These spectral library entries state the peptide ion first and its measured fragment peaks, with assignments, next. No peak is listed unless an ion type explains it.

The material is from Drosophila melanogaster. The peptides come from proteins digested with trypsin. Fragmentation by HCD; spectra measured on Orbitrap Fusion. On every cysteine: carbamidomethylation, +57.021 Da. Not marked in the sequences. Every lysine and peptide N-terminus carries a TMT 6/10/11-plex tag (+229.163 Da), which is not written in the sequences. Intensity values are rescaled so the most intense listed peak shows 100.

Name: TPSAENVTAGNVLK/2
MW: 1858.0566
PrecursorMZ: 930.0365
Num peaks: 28
230.170 100 cleaved tag
303.222 39 a1
331.217 66 b1
376.276 46 y1
385.172 10 internal PSAE
487.309 9 a3
489.359 41 y2
499.215 8 internal PSAEN
515.303 10 b3
586.341 10 b4
588.429 16 y3
598.281 13 internal PSAENV
687.388 7 a5
702.468 9 y4
715.382 12 b5
759.493 35 y5
829.427 38 b6
830.531 29 y6
921.029 12 prec-H2O 2+
1029.539 8 b8
1030.646 9 y8
1100.579 14 b9
1271.646 13 b11
1273.725 7 y10
1344.767 9 y11
1370.713 13 b12
1431.787 7 y12
1528.853 35 y13
Reliability: very high

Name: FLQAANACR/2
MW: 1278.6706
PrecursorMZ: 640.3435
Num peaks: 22
112.087 7 Imm-R-NH3
120.081 8 Imm-F
133.043 11 Imm-C(cam)
158.092 17 y1-NH3
175.119 45 y1
186.087 9 internal AN
230.169 100 cleaved tag
318.122 20 y2-NH3
349.243 15 a1
377.238 32 b1
406.185 7 y3
490.322 23 b2
503.203 6 y4-NH3
591.266 6 y5
618.380 31 b3
662.303 10 y6
689.417 27 b4
760.456 19 b5
773.336 7 y7-NH3
790.362 18 y7
874.497 20 b6
903.443 23 y8
Reliability: very high

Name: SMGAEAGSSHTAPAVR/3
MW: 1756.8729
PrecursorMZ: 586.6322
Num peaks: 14
110.071 100 Imm-H
112.087 7 Imm-R-NH3
158.092 10 y1-NH3
175.119 29 y1
230.169 51 cleaved tag
367.209 7 y7-H2O 2+
442.277 12 y4
513.314 10 y5
576.300 16 b4
614.360 14 y6
705.343 16 b5
751.418 6 y7
776.379 7 b6
1007.465 7 b9
Reliability: very high

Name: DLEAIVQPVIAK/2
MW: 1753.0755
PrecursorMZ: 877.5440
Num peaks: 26
197.129 7 internal PV
213.159 7 internal IV
228.134 8 internal VQ
230.169 69 cleaved tag
284.196 10 internal AIV
345.197 36 b1
376.275 60 y1
430.286 9 a2
447.312 44 y2
458.280 22 b2
559.329 12 a3
560.396 29 y3
587.323 66 b3
630.364 13 a4
658.360 100 b4
659.466 6 y4
743.449 19 a5
756.517 80 y5
771.444 91 b5
867.549 17 y6-NH3
870.512 58 b6
884.578 13 y6
970.582 6 a7
983.643 19 y7
998.570 46 b7
1096.733 6 y8
Reliability: very high

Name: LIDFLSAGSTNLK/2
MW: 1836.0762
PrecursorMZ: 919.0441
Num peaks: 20
120.081 28 Imm-F
230.170 100 cleaved tag
315.259 34 a1
343.254 53 b1
376.275 37 y1
428.343 9 a2
456.339 22 b2
489.358 8 y2
571.365 71 b3
603.402 9 y3
690.442 9 a4
718.432 29 b4
831.515 30 b5
848.505 17 y6
900.540 12 b6-H2O
989.585 13 b7
1006.572 30 y8
1119.660 8 y9
1266.723 13 y10
1381.756 13 y11
Reliability: very high